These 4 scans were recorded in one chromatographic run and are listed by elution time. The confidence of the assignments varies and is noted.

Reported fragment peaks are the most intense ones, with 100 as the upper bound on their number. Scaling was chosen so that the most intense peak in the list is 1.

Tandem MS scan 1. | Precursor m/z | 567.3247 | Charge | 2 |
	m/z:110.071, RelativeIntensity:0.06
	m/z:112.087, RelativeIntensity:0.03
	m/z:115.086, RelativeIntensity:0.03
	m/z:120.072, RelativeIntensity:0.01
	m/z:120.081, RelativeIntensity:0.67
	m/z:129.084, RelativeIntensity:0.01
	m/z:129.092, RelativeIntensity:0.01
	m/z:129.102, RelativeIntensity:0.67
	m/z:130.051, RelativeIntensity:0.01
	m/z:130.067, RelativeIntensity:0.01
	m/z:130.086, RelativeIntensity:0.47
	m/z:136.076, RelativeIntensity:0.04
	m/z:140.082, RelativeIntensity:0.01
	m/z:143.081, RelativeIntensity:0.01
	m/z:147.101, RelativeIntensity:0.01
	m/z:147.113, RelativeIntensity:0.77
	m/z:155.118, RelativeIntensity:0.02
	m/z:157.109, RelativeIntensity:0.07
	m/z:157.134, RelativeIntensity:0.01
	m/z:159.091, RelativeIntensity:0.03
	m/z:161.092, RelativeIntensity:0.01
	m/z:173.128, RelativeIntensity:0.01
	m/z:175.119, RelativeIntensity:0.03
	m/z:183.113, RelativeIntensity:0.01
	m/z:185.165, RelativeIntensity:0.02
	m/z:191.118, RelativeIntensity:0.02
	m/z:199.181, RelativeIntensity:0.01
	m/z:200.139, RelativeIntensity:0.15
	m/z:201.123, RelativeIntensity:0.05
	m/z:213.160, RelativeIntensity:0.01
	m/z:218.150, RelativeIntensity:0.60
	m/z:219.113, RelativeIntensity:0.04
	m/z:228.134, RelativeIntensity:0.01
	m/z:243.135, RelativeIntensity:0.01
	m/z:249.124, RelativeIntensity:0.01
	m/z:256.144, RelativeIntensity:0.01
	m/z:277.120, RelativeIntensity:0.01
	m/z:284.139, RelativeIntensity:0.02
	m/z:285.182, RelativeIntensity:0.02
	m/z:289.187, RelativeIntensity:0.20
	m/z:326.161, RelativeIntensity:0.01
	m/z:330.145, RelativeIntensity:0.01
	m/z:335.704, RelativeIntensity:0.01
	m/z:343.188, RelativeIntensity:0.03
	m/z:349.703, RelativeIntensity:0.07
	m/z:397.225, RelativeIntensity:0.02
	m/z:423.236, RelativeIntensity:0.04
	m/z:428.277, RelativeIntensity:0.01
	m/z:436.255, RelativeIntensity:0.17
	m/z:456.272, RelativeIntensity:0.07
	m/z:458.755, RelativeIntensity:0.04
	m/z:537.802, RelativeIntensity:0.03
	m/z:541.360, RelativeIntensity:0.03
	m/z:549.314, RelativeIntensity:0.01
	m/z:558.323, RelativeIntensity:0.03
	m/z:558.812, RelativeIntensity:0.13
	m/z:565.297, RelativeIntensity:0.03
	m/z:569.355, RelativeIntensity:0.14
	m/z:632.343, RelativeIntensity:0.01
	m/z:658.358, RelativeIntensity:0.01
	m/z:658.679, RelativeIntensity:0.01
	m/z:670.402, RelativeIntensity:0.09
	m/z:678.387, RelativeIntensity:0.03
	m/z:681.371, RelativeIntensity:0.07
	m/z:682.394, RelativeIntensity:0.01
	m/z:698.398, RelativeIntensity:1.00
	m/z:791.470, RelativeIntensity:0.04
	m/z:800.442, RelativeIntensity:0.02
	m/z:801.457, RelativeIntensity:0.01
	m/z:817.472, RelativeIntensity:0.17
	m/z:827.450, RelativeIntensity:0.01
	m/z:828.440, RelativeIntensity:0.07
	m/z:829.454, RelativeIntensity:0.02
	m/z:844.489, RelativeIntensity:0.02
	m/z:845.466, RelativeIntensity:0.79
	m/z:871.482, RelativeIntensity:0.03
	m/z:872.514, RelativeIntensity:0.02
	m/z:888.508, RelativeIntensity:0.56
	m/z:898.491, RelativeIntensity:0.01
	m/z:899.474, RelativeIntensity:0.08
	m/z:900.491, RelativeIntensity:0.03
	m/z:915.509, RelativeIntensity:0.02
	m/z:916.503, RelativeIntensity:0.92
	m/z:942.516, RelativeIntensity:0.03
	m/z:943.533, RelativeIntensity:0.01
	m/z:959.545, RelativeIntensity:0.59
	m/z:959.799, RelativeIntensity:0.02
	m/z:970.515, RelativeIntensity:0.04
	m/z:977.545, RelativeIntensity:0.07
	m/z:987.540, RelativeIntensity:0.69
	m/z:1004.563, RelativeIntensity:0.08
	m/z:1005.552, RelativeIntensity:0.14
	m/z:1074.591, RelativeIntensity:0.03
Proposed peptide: RWLLEFAAK
Conf.: 0.99
Also possible: none
Mods: none | Calculated monoisotopic mass: 1132.6393 Da | Matched intensity: 90%
Fragment assignments: 698.398 = b5, 916.503 = b7, 845.466 = b6, 147.113 = y1, 987.540 = b8, 120.081 = immonium F, 129.102 = y1-H2O, 218.150 = y2, 959.545 = a8, 888.508 = a7, 130.086 = y1-NH3, 289.187 = y3, 817.472 = a6, 436.255 = y4, 200.139 = y2-H2O, 569.355 = b4, 558.812 = prec-NH3++, 670.402 = a5, 899.474 = b7-NH3, 456.272 = b3, 828.440 = b6-NH3, 977.545 = y8, 681.371 = b5-NH3, 349.703 = b5++, 201.123 = y2-NH3, 219.113 = internal FA, 423.236 = b6++, 791.470 = y7, 458.755 = b7++, 970.515 = b8-NH3, 541.360 = a4, 678.387 = y6, 115.086 = internal AA-CO, 565.297 = y5, 159.091 = immonium W, 112.087 = immonium R-NH3, 343.188 = b2, 558.323 = prec-H2O++, 191.118 = internal FA-CO, 285.182 = b4++, 143.081 = internal AA, 428.277 = a3, 827.450 = b6-H2O, 277.120 = internal EF, 326.161 = b2-NH3, 898.491 = b7-H2O, 243.135 = internal LE, 249.124 = internal EF-CO

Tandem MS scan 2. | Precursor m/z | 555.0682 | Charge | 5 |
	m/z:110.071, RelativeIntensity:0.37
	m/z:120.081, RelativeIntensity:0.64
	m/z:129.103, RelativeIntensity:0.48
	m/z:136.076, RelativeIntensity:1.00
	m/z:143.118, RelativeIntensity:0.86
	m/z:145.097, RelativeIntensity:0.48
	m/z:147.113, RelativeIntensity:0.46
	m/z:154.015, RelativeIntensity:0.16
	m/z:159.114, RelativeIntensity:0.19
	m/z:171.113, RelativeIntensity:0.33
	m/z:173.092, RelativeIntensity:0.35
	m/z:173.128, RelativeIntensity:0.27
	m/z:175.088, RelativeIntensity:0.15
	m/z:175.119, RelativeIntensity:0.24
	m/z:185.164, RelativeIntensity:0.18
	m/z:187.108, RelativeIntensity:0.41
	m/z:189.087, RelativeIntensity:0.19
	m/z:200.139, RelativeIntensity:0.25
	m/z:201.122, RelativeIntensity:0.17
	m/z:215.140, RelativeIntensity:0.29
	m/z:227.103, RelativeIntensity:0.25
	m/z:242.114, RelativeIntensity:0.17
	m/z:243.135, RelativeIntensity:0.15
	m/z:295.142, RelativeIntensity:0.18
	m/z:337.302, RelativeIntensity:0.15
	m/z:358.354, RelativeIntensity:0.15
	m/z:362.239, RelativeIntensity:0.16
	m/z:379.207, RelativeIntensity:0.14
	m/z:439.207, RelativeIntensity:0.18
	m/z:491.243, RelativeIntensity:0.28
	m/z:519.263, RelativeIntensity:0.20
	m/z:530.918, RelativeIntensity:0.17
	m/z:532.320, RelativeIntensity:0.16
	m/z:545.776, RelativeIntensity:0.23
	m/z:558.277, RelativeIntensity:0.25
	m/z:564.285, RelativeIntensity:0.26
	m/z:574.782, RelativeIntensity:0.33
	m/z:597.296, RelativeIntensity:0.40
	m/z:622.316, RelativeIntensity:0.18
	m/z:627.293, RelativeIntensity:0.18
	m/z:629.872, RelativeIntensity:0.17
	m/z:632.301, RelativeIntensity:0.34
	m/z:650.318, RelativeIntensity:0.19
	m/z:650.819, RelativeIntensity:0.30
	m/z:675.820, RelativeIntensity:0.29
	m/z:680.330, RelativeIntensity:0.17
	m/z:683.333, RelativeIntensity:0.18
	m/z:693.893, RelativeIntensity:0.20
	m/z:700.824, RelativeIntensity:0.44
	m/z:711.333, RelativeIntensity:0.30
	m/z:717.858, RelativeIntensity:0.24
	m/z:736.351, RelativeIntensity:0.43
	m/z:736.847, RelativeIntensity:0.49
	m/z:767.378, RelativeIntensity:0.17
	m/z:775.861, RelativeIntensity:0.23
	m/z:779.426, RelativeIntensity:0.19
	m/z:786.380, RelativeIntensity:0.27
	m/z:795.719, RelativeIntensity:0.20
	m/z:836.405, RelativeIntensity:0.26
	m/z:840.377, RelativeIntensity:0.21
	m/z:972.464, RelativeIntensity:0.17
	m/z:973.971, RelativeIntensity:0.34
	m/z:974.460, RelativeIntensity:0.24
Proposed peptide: ATDVMAHVAGFTVAHDVSARDWQMR
Conf.: 0.90
Also possible: none
Mods: none | Calculated monoisotopic mass: 2770.3068 Da | Matched intensity: 32%
Fragment assignments: 120.081 = immonium F, 736.847 = y12++ 13C, 145.097 = a2, 700.824 = y11++, 736.351 = y12++, 110.071 = immonium H, 173.092 = b2, 973.971 = y17++, 632.301 = y10++, 574.782 = y9++, 650.819 = b13++, 491.243 = y12+++, 836.405 = y14++, 175.119 = y1, 795.719 = y21+++, 379.207 = internal AHVA

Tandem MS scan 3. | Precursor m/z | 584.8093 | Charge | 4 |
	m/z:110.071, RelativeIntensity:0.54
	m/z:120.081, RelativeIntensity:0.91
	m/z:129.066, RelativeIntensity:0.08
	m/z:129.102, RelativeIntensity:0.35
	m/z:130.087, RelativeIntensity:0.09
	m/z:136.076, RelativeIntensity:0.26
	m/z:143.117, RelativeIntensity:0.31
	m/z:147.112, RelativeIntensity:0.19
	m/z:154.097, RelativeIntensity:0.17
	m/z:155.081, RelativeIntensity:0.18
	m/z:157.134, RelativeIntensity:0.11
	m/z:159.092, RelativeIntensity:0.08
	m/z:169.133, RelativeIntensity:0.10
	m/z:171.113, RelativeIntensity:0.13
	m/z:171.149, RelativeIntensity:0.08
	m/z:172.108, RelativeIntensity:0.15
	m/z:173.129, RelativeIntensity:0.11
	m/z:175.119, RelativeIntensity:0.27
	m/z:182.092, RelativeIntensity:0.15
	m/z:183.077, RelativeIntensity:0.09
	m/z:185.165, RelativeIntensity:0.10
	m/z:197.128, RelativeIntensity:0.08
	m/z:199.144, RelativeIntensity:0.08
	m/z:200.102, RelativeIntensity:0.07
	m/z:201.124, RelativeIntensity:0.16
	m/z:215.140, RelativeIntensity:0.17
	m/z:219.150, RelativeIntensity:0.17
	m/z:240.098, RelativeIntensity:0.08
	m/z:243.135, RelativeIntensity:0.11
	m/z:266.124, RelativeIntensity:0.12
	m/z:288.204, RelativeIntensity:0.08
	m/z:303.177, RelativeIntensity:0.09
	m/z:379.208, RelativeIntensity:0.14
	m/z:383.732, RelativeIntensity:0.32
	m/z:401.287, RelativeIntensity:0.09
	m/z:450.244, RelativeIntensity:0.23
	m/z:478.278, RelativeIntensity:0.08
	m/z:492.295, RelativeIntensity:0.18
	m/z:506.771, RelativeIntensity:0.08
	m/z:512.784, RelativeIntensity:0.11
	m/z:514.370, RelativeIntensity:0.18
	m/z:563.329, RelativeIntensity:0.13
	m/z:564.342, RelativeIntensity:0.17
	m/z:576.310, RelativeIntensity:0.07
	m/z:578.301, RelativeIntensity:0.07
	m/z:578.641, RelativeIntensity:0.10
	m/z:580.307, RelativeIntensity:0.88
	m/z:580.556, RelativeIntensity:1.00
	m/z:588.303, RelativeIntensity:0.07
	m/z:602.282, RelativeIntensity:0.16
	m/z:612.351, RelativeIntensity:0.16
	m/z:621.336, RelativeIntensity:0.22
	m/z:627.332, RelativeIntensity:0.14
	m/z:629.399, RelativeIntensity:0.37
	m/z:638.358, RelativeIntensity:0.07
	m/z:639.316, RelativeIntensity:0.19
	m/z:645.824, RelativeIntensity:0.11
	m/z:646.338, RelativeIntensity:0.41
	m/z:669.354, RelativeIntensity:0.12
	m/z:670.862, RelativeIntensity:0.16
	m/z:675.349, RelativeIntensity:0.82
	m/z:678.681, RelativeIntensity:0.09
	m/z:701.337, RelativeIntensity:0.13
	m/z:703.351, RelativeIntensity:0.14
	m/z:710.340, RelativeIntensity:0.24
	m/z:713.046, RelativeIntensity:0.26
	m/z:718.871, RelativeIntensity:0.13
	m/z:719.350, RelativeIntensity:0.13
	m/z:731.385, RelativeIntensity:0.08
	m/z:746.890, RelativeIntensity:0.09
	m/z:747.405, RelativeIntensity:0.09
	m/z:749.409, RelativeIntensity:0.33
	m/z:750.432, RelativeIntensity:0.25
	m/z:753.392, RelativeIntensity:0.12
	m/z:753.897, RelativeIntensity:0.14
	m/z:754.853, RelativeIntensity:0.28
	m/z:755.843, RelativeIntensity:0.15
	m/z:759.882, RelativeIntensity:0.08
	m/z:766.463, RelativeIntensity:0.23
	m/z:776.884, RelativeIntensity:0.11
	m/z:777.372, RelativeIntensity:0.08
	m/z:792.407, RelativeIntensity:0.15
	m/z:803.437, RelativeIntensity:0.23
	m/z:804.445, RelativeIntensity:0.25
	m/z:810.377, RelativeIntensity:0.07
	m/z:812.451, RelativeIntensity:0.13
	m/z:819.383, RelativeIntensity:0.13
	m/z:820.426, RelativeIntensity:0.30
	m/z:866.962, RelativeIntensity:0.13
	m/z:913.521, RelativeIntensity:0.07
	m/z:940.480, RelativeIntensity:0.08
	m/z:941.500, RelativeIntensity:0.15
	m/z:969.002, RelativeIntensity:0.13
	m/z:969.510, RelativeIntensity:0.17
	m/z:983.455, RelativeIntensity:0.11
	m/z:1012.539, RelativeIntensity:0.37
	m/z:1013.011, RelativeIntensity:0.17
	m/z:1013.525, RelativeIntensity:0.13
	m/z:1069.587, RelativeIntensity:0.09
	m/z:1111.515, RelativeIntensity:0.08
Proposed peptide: QALSGFGYRLSDQFHDILIR
Conf.: 0.99
Also possible: none
Mods: none | Calculated monoisotopic mass: 2335.2073 Da | Matched intensity: 49%
Fragment assignments: 580.556 = prec-NH3++++, 120.081 = immonium F, 580.307 = prec-H2O++++, 675.349 = y17+++, 110.071 = immonium H, 646.338 = y16+++, 629.399 = y5, 1012.539 = y17++, 383.732 = y6++, 175.119 = y1, 136.076 = immonium Y, 713.046 = y18+++, 766.463 = y6, 639.316 = b12-H2O++, 514.370 = y4, 969.510 = y16++ 13C, 201.124 = internal LS, 182.092 = b2-H2O, 172.108 = a2, 703.351 = b13-H2O++, 627.332 = y15+++, 969.002 = y16++, 866.962 = y14++, 512.784 = y8-NH3++, 173.129 = internal LS-CO, 776.884 = b14-H2O++, 183.077 = b2-NH3, 401.287 = y3, 777.372 = b14-NH3++, 940.480 = y15++, 288.204 = y2, 578.301 = y14+++, 200.102 = b2, 913.521 = y7
Looks chimeric with: IGGLHPDIPVSVIFGAR (3+, m/z 583.33): 171.113 = b2, 303.177 = y3, 450.244 = y4, 478.278 = b5, 563.329 = y5, 803.437 = b8

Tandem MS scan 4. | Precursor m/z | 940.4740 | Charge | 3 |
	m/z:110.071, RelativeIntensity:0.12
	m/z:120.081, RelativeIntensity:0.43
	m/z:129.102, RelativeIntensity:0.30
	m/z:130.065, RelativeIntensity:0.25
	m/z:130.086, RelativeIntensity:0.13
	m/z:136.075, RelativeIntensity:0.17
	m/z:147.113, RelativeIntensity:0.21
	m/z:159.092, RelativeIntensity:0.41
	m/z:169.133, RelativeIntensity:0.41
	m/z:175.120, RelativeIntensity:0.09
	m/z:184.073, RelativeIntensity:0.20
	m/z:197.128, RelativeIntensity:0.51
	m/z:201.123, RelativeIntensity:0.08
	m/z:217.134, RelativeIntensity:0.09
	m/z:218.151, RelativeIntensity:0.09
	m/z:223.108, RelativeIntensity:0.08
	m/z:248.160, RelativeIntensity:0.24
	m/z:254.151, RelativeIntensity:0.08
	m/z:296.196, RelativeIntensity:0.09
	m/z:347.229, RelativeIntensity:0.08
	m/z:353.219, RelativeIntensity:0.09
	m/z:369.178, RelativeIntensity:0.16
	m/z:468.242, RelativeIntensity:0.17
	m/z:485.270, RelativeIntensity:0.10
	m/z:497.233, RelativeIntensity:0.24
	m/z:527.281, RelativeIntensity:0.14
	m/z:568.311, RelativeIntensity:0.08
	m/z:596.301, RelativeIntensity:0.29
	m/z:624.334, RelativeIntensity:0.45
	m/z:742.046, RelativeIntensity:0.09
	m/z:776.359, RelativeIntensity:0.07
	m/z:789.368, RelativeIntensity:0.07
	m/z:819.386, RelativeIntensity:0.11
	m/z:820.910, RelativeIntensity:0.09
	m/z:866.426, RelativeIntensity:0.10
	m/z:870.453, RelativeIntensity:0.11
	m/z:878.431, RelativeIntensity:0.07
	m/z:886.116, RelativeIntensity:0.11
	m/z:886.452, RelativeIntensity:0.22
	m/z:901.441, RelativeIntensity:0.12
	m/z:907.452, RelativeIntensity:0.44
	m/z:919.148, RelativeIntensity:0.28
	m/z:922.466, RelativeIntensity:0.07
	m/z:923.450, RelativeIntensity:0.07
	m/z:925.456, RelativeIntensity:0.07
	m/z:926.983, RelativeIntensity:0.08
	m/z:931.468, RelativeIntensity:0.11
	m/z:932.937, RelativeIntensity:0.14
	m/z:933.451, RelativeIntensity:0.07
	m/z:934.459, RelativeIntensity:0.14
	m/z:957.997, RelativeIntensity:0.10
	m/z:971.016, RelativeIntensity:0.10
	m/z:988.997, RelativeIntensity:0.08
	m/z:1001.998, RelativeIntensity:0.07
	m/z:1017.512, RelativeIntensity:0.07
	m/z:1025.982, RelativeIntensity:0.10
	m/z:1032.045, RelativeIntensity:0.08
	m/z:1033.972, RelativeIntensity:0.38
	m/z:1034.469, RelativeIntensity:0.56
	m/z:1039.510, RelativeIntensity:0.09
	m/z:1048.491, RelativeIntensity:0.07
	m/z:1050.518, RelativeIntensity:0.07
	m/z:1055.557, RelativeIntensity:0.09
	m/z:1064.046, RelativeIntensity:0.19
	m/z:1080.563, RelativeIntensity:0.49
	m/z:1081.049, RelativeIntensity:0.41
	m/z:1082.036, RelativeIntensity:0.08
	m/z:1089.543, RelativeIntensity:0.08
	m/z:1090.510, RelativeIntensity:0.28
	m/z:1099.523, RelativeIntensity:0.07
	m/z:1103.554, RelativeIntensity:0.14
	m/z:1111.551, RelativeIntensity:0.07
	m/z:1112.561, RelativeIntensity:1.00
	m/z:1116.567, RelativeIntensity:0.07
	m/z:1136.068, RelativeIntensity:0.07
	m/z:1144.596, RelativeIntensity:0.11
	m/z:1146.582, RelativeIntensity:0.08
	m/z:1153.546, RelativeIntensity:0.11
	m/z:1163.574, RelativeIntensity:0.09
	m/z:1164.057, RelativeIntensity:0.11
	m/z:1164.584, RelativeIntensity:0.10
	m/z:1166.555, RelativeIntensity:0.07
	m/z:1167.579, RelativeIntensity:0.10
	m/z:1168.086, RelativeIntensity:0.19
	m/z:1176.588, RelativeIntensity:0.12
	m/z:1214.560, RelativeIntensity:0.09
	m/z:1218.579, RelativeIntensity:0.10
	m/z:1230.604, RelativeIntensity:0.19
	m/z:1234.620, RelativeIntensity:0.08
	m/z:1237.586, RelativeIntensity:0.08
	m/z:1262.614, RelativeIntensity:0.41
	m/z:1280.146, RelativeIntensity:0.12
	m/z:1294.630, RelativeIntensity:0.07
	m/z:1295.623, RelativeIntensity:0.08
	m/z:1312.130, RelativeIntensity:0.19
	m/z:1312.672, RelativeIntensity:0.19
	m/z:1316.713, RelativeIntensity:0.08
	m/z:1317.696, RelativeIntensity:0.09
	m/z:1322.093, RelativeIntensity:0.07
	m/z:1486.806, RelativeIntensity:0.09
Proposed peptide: VPVGDQPPDIEFQIRDMLM(+15.99)QFVTK
Conf.: 0.80
Also possible: VPVGDQPPDIEFQIRDM(+15.99)LMQFVTK (0.20)
Fragment assignments for the first candidate: 1112.561 = y18++, 197.128 = b2, 1080.563 = y18-CH4SO++, 907.452 = y23+++, 120.081 = immonium F, 169.133 = a2, 1262.614 = y21++, 129.102 = y1-H2O, 596.301 = b6, 1090.510 = b19-H2O++, 497.233 = internal PVGDQ, 248.160 = y2, 147.113 = y1, 1312.130 = y22++, 1168.086 = y19-NH3++, 1064.046 = y17++, 468.242 = b5, 369.178 = internal PVGD, 1103.554 = y18-H2O++, 934.459 = prec-H2O+++, 130.086 = y1-NH3, 1280.146 = y22-CH4SO++, 901.441 = y14++, 1176.588 = y19++, 1144.596 = y19-CH4SO++, 957.997 = y15++, 1167.579 = y19-H2O++, 1163.574 = b20++, 296.196 = b3, 353.219 = b4, 1295.623 = b12 13C, 254.151 = internal PVG, 347.229 = y3, 568.311 = a6, 1294.630 = b12, 1099.523 = b19++, 1017.512 = b18-NH3++

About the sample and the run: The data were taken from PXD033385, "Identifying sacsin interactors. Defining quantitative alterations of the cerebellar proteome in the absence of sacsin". Species listed for the study: Homo sapiens and Mus musculus. Cleaved with trypsin. Fragmentation by HCD.